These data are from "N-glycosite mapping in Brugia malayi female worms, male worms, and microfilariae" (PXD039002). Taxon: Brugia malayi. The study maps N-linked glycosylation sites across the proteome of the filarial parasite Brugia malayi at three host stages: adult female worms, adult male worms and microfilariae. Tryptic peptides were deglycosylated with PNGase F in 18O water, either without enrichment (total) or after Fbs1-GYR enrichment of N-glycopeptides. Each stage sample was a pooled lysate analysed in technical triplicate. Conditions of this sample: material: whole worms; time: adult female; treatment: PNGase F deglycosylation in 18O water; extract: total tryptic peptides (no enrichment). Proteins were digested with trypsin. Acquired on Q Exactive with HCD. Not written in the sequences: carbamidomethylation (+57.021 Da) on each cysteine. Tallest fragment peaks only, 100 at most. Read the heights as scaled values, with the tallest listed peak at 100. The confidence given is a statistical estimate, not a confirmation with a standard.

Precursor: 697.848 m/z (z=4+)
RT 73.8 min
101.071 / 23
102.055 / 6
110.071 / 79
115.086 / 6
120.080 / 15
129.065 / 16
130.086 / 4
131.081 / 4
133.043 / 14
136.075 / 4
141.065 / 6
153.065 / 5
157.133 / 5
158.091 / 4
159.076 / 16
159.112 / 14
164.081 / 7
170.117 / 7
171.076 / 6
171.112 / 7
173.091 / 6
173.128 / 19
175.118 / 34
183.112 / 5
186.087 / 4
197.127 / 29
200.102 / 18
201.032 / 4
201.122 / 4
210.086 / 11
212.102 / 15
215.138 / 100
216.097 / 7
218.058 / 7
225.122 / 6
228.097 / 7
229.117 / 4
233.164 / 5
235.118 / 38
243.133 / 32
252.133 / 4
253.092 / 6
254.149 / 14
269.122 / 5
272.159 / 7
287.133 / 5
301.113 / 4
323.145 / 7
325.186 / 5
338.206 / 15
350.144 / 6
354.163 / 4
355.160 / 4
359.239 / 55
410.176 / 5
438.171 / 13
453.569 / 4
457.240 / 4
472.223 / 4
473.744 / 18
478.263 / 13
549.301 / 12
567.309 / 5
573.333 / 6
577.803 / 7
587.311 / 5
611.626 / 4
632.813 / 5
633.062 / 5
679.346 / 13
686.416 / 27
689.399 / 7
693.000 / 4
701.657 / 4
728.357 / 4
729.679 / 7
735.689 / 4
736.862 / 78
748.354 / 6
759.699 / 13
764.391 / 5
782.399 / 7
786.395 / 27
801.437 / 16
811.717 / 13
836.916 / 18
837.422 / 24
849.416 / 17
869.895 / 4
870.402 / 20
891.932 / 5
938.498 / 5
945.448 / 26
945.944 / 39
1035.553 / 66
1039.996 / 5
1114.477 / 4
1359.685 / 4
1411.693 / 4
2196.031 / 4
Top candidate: EILGTAQSVGCTVN[Deamidated]GQHPHDIVDAIR
Match probability: 0.98
Alternatives: n/a
Calculated mass: 2787.3610 Da
Share of listed intensity explained: 74%
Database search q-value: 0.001
From protein: Large ribosomal subunit protein uL11 (bma-rpl-12, A0A1I9G4B5)
Location: 131-156
Organism: Brugia malayi
Neutral mass: 2787.363 Da
Peaks accounted for: imm Q (101.071), a1+ (102.055), imm H (110.071), int(GT-CO) (131.081), imm C(cam) (133.043), int(GT-H2O) (141.065), y1-NH3+ (158.091), int(GT) (159.076), int(LG) (171.112), int(TA) (173.091), int(TV-CO) (173.128), y1+ (175.118), int(TV-H2O) (183.112), int(GQ) (186.087), int(AQ) (200.102), int(TV) (201.122), a2+ (215.138), int(QS) (216.097), int(GC) (218.058), b2-H2O+ (225.122), int(DI) (229.117), int(HP) (235.118), b2+ (243.133), int(HD) (253.092), int(LGT-H2O) (254.149), int(AQS-H2O) (269.122), int(LGT) (272.159), int(AQS) (287.133), int(N[Deamidated]GQ) (301.113), int(GQH) (323.145), b3-H2O+ (338.206), int(PHD) (350.144), y3+ (359.239), int(N[Deamidated]GQH) (438.171), y4-NH3+ (457.240), b6-H2O+ (567.309), y5+ (573.333), y10-H2O++ (577.803), y16+++ (611.626), y12++ (679.346), y6+ (686.416), b20+++ (701.657), y13-NH3++ (728.357), y13++ (736.862), b8-H2O+ (782.399), y14++ (786.395), y7+ (801.437), y23+++ (811.717), y15++ (836.916), y15++ iso1 (837.422), y24+++ (849.416), y8+ (938.498), y17++ (945.448), y17++ iso1 (945.944), y9+ (1035.553)